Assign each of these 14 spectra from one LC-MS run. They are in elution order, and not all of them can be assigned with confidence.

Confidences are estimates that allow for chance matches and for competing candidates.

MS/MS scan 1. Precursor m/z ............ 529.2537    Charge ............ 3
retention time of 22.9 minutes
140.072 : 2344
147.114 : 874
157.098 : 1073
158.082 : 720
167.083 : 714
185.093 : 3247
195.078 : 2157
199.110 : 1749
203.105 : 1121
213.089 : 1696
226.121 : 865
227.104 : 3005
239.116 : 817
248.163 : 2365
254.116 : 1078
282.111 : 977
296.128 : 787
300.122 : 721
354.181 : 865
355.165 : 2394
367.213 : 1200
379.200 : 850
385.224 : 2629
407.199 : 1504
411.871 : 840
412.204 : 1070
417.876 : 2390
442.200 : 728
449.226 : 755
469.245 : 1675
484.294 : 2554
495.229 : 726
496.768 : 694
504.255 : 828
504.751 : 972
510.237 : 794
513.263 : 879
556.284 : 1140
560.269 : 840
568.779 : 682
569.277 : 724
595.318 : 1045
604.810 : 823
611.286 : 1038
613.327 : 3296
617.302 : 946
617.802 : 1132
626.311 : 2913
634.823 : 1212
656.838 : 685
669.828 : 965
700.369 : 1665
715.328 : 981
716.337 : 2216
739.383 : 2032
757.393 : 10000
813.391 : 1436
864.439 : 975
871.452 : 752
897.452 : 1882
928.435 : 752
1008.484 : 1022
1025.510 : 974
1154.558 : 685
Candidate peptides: {"ETSPEQR(+0.98)GSEVHTK": "very strong"}
Chemical formula: C64H104N20O27 | Precursor neutral mass: 1584.739 Da | Order taken from the database: E1-S3, P4-R7, S9-E10
Ions assigned: y1 147.114 | y2 248.163 | y3 385.224 | y4 484.294 | y6 700.369 | y7 757.393 | y7²⁺ 379.200 | y11²⁺ 634.823 | y3-H2O 367.213 | y7-H2O 739.383 | y8-NH3 897.452 | y8-NH3²⁺ 449.226 | y9-NH3 1025.510 | y9-NH3²⁺ 513.263 | y10-NH3 1154.558 | y11-NH3²⁺ 626.311 | y12-NH3²⁺ 669.828 | b2-H2O 213.089 | b3-H2O 300.122 | a2 203.105 | int(SP-CO) 157.098 | int(SP-H2O) 167.083 | int(SP) 185.093 | int(PE-CO) 199.110 | int(PE) 227.104 | int(HT) 239.116 | int(PEQ) 355.165 | int(SPEQ) 442.200 | int(PEQR(+0.98)G) 569.277

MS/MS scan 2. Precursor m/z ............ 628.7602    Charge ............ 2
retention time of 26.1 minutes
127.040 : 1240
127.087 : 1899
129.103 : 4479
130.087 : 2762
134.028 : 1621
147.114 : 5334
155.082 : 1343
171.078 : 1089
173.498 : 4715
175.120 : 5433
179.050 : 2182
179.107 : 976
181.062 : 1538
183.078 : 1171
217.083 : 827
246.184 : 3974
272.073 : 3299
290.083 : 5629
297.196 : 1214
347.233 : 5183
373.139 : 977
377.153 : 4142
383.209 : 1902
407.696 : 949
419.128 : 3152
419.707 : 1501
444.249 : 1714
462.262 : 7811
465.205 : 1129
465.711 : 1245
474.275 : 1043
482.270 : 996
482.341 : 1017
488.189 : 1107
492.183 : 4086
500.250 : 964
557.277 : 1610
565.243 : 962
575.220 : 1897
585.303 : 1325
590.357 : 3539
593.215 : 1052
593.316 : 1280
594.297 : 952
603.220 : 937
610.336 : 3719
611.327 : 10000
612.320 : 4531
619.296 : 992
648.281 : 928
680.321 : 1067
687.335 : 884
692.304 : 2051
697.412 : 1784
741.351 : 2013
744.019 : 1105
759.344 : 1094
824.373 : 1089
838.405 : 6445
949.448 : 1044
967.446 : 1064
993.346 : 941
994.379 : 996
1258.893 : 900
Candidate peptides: {"C(+58.01)QEPC(+47.98)KDTVK": "strong"}
Chemical formula: C48H81N13O22S2 | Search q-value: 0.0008 | Source protein: Fibrinogen gamma chain (FGG, A0A8D1JIK3) | Species: Sus scrofa | Precursor neutral mass: 1255.506 Da | Order taken from the database: C1-Q2
Ions assigned: y1 147.114 | y2 246.184 | y3 347.233 | y4 462.262 | y5 590.357 | y6 741.351 | y7 838.405 | y7²⁺ 419.707 | y8 967.446 | b2 290.083 | b3 419.128 | y1-H2O 129.103 | y1-NH3 130.087 | y4-H2O 444.249 | y8-H2O 949.448 | b2-H2O 272.073 | b8-H2O 993.346 | a1 134.028 | int(PC(+47.98)K) 377.153 | int(PC(+47.98)KD) 492.183 | int(PC(+47.98)KDTV) 692.304

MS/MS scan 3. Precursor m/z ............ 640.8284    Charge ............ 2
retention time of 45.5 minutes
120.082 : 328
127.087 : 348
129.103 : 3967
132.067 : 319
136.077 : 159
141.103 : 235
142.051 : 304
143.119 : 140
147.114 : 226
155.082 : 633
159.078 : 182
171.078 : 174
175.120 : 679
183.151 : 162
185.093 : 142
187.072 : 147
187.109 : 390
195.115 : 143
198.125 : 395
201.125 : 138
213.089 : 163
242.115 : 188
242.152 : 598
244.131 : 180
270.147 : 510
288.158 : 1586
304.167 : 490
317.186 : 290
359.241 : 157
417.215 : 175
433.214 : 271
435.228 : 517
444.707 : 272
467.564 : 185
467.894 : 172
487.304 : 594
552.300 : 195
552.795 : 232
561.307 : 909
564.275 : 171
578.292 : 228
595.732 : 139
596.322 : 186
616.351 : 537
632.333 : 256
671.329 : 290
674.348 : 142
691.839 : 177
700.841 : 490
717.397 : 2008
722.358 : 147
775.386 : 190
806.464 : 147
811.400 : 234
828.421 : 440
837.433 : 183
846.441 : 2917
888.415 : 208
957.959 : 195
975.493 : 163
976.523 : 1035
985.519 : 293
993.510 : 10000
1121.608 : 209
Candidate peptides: not identified
Precursor neutral mass: 1279.642 Da

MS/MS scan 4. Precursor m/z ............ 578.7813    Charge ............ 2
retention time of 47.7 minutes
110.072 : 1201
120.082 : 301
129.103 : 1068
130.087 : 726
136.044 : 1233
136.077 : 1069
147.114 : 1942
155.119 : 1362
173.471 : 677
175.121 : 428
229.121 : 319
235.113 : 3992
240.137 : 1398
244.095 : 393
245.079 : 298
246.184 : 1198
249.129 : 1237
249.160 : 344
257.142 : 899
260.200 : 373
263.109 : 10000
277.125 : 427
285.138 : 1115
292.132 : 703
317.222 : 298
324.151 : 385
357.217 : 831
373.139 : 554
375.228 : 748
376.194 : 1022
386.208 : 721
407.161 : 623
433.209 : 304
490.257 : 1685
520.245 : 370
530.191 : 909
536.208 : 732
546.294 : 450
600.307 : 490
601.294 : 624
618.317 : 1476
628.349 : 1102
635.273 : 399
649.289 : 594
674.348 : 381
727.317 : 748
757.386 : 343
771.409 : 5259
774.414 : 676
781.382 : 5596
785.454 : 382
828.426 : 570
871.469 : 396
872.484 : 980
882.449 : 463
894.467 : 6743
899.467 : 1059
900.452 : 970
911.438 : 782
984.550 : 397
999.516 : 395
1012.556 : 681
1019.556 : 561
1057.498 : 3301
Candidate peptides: {"VM(+31.99)IYQDEVK": "strong"}
Chemical formula: C50H81N11O18S | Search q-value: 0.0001 | Precursor neutral mass: 1155.548 Da | Order taken from the database: none
Ions assigned: y1 147.114 | y2 246.184 | y3 375.228 | y4 490.257 | y5 618.317 | y6 781.382 | y7 894.467 | y8 1057.498 | b2 263.109 | b3 376.194 | y1-H2O 129.103 | y1-NH3 130.087 | y3-H2O 357.217 | y5-H2O 600.307 | y5-NH3 601.294 | y8-H2O²⁺ 520.245 | a2 235.113 | int(EV) 229.121 | int(QD) 244.095 | int(DE) 245.079 | int(M(+31.99)I-CO) 249.129 | int(M(+31.99)I) 277.125 | int(YQ) 292.132 | int(QDE) 373.139 | int(YQD) 407.161 | int(YQDE) 536.208 | imm(Y) 136.077

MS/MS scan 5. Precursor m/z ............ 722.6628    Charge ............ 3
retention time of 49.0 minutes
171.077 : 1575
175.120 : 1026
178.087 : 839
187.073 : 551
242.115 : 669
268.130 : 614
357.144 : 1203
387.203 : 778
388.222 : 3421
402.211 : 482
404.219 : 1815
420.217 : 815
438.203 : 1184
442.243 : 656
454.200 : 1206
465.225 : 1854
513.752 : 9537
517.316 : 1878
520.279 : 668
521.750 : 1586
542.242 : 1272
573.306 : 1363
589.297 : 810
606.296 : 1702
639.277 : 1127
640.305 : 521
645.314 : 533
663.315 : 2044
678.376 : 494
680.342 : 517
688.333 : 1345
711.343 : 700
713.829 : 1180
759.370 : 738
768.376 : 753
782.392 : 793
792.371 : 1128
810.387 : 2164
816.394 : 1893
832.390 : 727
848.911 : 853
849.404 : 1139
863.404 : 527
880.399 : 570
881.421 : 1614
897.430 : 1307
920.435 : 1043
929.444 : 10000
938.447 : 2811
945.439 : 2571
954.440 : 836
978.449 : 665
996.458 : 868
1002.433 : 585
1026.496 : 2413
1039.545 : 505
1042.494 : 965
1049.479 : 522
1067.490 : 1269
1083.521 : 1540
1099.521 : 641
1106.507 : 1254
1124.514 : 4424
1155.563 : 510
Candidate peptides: {"GEP(+15.99)GPP(+15.99)GPAGFAGP(+15.99)P(+15.99)GADGQP(+15.99)GAK": "very weak"}
Precursor neutral mass: 2164.967 Da
Ions assigned: y4 388.222 | y6 573.306 | y7 688.333 | y8 759.370 | y9 816.394 | y10 929.444 | y10²⁺ 465.225 | y11 1042.494 | y11²⁺ 521.750 | y12 1099.521 | b2 187.073 | b4 357.144 | b5 454.200 | b11 996.458 | b12 1067.490 | b13 1124.514 | b11-H2O 978.449 | b12-H2O 1049.479 | b13-H2O 1106.507 | int(AGP(+15.99)) 242.115 | int(P(+15.99)GP) 268.130 | int(P(+15.99)GPP(+15.99)G) 438.203

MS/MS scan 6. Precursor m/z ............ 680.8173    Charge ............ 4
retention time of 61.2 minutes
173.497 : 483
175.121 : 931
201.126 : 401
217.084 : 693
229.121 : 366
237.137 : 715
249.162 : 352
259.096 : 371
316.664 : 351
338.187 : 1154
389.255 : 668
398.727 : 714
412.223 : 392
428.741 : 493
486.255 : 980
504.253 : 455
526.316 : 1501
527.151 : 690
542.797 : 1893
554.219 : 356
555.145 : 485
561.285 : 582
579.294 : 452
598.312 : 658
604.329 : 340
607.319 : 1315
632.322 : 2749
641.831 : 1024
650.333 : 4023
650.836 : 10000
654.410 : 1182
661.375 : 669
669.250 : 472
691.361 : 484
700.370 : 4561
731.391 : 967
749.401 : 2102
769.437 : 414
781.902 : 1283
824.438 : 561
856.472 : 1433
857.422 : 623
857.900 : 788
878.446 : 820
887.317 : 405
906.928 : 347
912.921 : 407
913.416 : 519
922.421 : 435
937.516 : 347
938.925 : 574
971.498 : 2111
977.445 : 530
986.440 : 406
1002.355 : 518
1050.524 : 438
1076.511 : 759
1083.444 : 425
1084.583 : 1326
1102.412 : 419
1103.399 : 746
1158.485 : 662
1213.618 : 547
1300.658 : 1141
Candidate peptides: {"VHTPSGAVEEC(+47.98)YVSELDSDKHTIR": "strong"}
Chemical formula: C113H178N32O44S | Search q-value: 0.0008 | Precursor neutral mass: 2719.240 Da | Order taken from the database: V1-H2, P4-G6, T22-I23
Ions assigned: y1 175.121 | y3 389.255 | y4 526.316 | y5 654.410 | y6 769.437 | y7 856.472 | y7²⁺ 428.741 | y8 971.498 | y8²⁺ 486.255 | y9 1084.583 | y9²⁺ 542.797 | y10 1213.618 | y10²⁺ 607.319 | y11 1300.658 | y11²⁺ 650.836 | y12²⁺ 700.370 | y13²⁺ 781.902 | y16²⁺ 986.440 | b2 237.137 | b3 338.187 | b6 579.294 | b7 650.333 | b8 749.401 | b9 878.446 | b10²⁺ 504.253 | b11 1158.485 | y10-H2O²⁺ 598.312 | y11-H2O²⁺ 641.831 | y12-H2O²⁺ 691.361 | y15-H2O²⁺ 912.921 | y15-NH3²⁺ 913.416 | y16-H2O²⁺ 977.445 | b6-H2O 561.285 | b7-H2O 632.322 | b7-H2O²⁺ 316.664 | b8-H2O 731.391 | int(VE-CO) 201.126 | int(SE) 217.084 | int(VE) 229.121 | int(EE) 259.096 | int(PSGAV) 412.223

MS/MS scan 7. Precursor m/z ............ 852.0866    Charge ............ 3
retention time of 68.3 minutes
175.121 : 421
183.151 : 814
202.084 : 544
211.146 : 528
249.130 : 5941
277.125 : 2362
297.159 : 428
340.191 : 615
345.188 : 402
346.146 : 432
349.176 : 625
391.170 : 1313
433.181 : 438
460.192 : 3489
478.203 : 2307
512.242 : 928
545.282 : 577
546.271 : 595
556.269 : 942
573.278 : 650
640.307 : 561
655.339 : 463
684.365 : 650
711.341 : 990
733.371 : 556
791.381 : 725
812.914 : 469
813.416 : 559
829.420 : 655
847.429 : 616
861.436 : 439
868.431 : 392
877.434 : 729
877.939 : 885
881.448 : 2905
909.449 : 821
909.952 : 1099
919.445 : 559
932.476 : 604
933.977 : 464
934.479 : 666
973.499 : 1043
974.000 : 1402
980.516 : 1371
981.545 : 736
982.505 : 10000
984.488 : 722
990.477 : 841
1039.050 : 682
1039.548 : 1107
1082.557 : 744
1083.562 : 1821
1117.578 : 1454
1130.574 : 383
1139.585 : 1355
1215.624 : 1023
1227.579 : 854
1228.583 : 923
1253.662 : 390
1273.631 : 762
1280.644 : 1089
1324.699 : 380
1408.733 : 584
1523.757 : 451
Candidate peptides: {"M(+31.99)INSLPIETDKYHVGLAQYSDK": "strong"}
Chemical formula: C112H176N28O38S | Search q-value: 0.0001 | Precursor neutral mass: 2553.238 Da | Order taken from the database: M1-I2, G15-L16, S20-K22
Ions assigned: y3 349.176 | y4 512.242 | y5 640.307 | y6 711.341 | y8 881.448 | y9 980.516 | y10 1117.578 | y11 1280.644 | y12 1408.733 | y13 1523.757 | y14²⁺ 812.914 | y15²⁺ 877.434 | y16²⁺ 933.977 | y17²⁺ 982.505 | y18²⁺ 1039.050 | y19²⁺ 1082.557 | y20²⁺ 1139.585 | b2 277.125 | b3 391.170 | b4 478.203 | y15-H2O²⁺ 868.431 | y17-H2O²⁺ 973.499 | y17-NH3²⁺ 974.000 | y20-H2O²⁺ 1130.574 | b4-H2O 460.192 | b5-H2O 573.278 | a2 249.130 | int(LP-CO) 183.151 | int(NS) 202.084 | int(LP) 211.146 | int(PIE) 340.191 | int(PIETD) 556.269 | int(PIETDK) 684.365 | y14²⁺ 13C 813.416 | y15²⁺ 13C 877.939 | y16²⁺ 13C 934.479 | y18²⁺ 13C 1039.548

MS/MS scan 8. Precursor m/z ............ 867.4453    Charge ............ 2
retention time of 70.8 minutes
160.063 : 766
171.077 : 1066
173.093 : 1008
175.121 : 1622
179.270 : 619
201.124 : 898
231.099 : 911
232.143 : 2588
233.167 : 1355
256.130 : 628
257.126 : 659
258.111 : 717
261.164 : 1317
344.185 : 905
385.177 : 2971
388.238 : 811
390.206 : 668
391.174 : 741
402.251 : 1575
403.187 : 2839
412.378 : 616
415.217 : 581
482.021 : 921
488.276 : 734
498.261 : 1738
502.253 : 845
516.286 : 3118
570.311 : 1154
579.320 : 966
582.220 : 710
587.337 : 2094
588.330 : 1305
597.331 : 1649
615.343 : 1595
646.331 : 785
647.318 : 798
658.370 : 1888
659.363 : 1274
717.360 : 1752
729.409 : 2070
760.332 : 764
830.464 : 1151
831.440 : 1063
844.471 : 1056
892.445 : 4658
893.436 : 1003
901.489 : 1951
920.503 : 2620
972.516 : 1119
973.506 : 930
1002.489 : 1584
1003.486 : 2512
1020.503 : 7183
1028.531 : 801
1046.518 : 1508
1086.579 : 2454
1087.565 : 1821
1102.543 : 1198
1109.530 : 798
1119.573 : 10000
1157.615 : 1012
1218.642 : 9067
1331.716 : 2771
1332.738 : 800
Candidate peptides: {"TATEIVVQM(+31.99)AAANGIGR": "strong"}
Chemical formula: C71H124N22O26S | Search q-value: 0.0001 | Precursor neutral mass: 1732.876 Da | Order taken from the database: T1-A2, T3-E4, A12-N13, G14-I15
Ions assigned: y1 175.121 | y2 232.143 | y4 402.251 | y6 587.337 | y7 658.370 | y8 729.409 | y9 892.445 | y10 1020.503 | y11 1119.573 | y12 1218.642 | y13 1331.716 | b2 173.093 | b4 403.187 | b6 615.343 | y6-NH3 570.311 | y11-NH3 1102.543 | b3-H2O 256.130 | b4-H2O 385.177 | b5-H2O 498.261 | b6-H2O 597.331 | int(TE) 231.099 | int(AAN) 257.126 | int(TEI) 344.185

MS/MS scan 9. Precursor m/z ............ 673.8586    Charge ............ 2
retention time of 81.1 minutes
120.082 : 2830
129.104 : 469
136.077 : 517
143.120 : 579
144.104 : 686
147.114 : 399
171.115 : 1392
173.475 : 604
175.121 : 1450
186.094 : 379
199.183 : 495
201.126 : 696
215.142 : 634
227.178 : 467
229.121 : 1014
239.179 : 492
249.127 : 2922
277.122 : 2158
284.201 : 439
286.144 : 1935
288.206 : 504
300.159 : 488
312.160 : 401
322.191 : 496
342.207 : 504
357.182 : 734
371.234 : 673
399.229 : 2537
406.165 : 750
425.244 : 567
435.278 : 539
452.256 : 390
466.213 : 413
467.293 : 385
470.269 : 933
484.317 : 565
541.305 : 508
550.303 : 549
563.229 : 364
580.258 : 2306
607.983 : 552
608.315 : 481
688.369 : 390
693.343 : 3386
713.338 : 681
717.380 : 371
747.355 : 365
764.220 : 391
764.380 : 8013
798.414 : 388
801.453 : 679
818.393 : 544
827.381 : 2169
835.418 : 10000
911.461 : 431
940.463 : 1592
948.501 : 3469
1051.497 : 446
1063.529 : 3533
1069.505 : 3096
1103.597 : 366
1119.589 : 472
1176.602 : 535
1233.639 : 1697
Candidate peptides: {"IGLDLAALNM(+31.99)QR": "strong"}
Chemical formula: C56H99N17O19S | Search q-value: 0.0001 | Precursor neutral mass: 1345.703 Da | Order taken from the database: M10-Q11
Ions assigned: y1 175.121 | y3 466.213 | y4 580.258 | y5 693.343 | y6 764.380 | y7 835.418 | y8 948.501 | y9 1063.529 | y11 1233.639 | b2 171.115 | b3 284.201 | b4 399.229 | y4-NH3 563.229 | y6-NH3 747.355 | y7-NH3 818.393 | y11-H2O²⁺ 608.315 | a2 143.120 | a4 371.234 | int(LD-CO) 201.126 | int(LD) 229.121 | int(GLD) 286.144 | int(DLA) 300.159 | int(LDL) 342.207

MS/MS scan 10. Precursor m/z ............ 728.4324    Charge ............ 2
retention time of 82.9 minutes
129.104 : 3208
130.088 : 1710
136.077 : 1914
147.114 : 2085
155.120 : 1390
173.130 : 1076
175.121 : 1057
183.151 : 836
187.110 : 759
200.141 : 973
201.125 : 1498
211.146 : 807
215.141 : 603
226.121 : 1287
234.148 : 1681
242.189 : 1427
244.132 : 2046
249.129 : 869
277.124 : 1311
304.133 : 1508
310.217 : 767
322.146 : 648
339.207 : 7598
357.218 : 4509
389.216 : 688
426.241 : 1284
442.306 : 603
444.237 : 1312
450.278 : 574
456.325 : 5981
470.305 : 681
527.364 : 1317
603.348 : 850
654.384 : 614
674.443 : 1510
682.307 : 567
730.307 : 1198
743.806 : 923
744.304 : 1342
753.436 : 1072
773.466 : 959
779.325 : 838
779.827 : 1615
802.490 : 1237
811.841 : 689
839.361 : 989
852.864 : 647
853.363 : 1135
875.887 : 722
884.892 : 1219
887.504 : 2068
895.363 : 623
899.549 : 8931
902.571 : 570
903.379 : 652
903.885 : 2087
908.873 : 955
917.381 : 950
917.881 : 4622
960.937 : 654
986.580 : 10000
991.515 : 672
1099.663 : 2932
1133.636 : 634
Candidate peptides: {"ISK(+27.99)ISPGAFAPLVK": "strong"}
Chemical formula: C69H114N16O18 | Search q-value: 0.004 | Precursor neutral mass: 1454.850 Da | Order taken from the database: I1-S2, G7-A8, P11-V13
Ions assigned: y1 147.114 | y4 456.325 | y5 527.364 | y6 674.443 | y8 802.490 | y9 899.549 | y9²⁺ 450.278 | y10 986.580 | y11 1099.663 | b2 201.125 | b3 357.218 | b4 470.305 | b6 654.384 | y1-H2O 129.104 | y1-NH3 130.088 | b3-H2O 339.207 | a2 173.130 | a4 442.306 | int(PL-CO) 183.151 | int(PL) 211.146 | int(PGA) 226.121 | int(SK(+27.99)) 244.132 | int(PLV) 310.217

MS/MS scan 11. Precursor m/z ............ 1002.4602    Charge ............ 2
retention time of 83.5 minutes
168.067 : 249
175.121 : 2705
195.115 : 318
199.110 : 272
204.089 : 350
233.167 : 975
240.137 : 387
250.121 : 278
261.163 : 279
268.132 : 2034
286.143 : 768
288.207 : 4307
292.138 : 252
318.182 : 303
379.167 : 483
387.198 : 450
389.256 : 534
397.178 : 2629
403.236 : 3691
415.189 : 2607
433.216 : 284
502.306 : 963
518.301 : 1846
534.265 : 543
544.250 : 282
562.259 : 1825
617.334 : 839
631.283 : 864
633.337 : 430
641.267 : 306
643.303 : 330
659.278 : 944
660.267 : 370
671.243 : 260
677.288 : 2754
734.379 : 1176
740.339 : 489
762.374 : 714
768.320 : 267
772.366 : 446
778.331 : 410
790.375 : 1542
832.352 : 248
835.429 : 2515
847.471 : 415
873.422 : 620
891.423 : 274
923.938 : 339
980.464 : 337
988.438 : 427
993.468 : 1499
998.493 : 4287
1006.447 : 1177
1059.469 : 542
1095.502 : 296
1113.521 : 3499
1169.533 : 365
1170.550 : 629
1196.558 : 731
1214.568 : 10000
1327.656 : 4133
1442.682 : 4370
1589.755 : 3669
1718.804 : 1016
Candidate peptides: {"(+27.99)-EKEFDITDYTTDETLR": "strong"}
Chemical formula: C86H130N20O35 | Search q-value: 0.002 | Precursor neutral mass: 2002.906 Da | Order taken from the database: E1-K2, T11-D12
Ions assigned: y1 175.121 | y2 288.207 | y3 389.256 | y4 518.301 | y6 734.379 | y7 835.429 | y8 998.493 | y9 1113.521 | y10 1214.568 | y11 1327.656 | y12 1442.682 | y13 1589.755 | y14 1718.804 | b2 286.143 | b3 415.189 | b4 562.259 | b5 677.288 | b6 790.375 | b7 891.423 | b8 1006.447 | y9-H2O 1095.502 | y10-H2O 1196.558 | b2-H2O 268.132 | b3-H2O 397.178 | b4-H2O 544.250 | b5-H2O 659.278 | b5-NH3 660.267 | b6-H2O 772.366 | b8-H2O 988.438 | a3 387.198 | a4 534.265 | a6 762.374 | precursor-H2O²⁺ 993.468

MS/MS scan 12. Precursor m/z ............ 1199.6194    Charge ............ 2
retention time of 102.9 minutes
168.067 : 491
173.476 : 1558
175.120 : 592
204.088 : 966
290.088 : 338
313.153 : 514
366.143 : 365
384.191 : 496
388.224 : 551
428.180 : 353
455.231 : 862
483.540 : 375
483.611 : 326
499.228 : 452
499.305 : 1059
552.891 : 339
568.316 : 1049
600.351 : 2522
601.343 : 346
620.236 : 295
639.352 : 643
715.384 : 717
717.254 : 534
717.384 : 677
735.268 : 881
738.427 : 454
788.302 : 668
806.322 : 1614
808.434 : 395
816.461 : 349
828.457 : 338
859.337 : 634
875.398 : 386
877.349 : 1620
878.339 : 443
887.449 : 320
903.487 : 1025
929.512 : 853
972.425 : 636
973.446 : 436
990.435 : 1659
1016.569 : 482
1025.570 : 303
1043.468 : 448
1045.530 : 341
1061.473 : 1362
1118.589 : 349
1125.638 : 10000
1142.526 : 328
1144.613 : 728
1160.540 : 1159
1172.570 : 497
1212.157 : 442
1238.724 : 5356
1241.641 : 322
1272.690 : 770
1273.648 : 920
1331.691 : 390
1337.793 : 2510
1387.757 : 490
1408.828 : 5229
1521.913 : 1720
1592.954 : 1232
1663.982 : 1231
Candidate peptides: {"DSGM(+15.99)P(+15.99)SGAAAIAVLPVTLDTPLNR": "moderate"}
Precursor neutral mass: 2397.224 Da
Ions assigned: y1 175.120 | y4 499.305 | y5 600.351 | y6 715.384 | y7 828.457 | y8 929.512 | y10 1125.638 | y11 1238.724 | y12 1337.793 | y13 1408.828 | y14 1521.913 | y15 1592.954 | y16 1663.982 | b8 735.268 | b10 877.349 | b11 990.435 | b12 1061.473 | b13 1160.540 | b8-H2O 717.254 | b9-H2O 788.302 | b10-H2O 859.337 | b11-H2O 972.425 | b12-H2O 1043.468 | b13-H2O 1142.526

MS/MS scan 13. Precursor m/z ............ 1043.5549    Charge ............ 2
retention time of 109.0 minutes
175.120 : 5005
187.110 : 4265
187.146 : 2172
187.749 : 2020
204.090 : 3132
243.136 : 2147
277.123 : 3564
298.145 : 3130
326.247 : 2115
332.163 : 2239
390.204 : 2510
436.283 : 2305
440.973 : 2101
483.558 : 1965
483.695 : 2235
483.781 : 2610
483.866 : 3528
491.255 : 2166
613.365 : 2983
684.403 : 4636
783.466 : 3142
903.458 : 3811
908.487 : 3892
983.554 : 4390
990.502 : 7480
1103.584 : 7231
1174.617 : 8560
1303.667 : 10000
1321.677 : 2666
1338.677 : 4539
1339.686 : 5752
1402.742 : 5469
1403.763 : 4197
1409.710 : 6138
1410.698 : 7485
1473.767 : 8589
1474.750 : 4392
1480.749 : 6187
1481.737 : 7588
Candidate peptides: none found
Precursor neutral mass: 2085.095 Da

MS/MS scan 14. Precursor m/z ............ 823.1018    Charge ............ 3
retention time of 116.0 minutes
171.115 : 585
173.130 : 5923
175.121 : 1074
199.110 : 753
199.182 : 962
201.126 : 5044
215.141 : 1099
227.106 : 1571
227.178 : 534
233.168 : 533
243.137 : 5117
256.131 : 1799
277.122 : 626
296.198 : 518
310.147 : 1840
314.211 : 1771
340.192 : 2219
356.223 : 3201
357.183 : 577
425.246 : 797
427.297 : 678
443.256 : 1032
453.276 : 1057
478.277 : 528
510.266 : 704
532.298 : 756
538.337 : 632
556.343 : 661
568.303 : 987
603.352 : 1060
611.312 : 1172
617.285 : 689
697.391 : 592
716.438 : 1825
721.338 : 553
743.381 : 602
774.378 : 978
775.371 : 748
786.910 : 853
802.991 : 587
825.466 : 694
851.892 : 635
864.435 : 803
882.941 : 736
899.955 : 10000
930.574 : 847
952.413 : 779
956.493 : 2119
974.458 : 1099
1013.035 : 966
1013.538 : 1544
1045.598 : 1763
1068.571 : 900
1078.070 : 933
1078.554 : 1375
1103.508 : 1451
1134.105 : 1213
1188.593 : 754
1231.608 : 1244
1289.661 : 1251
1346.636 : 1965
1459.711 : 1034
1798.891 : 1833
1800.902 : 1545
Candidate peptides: {"SLLELIPELIDKEEAYTSIM(+31.99)K": "strong"}
Chemical formula: C110H183N23O38S | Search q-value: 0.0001 | Precursor neutral mass: 2466.284 Da | Order taken from the database: S1-L2, P7-E8, E14-A15, S18-I19, M20-K21
Ions assigned: y2 310.147 | y4 510.266 | y5 611.312 | y6 774.378 | y8 974.458 | y9 1103.508 | y10 1231.608 | y11 1346.636 | y12 1459.711 | y13²⁺ 786.910 | y15 1798.891 | y15²⁺ 899.955 | y16²⁺ 956.493 | y17²⁺ 1013.035 | y19²⁺ 1134.105 | b2 201.126 | b3 314.211 | b4 443.256 | b5 556.343 | y18-H2O²⁺ 1068.571 | b3-H2O 296.198 | b4-H2O 425.246 | b5-H2O 538.337 | a2 173.130 | int(PE-CO) 199.110 | int(LL-CO) 199.182 | int(LE-CO) 215.141 | int(PE) 227.106 | int(LL) 227.178 | int(LE) 243.137 | int(IPE) 340.192 | int(LLE) 356.223 | int(ELIP) 453.276 | int(PELID) 568.303 | y17²⁺ 13C 1013.538

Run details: Sample origin: Sus scrofa. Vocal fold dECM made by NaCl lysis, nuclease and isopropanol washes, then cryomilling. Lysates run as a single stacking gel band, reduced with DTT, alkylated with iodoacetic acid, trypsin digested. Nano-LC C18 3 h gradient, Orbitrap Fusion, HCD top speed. Experimental condition: material: small intestinal submucosa; treatment: decellularized (commercial). Protein digestion was performed with trypsin. MS instrument: Orbitrap Fusion.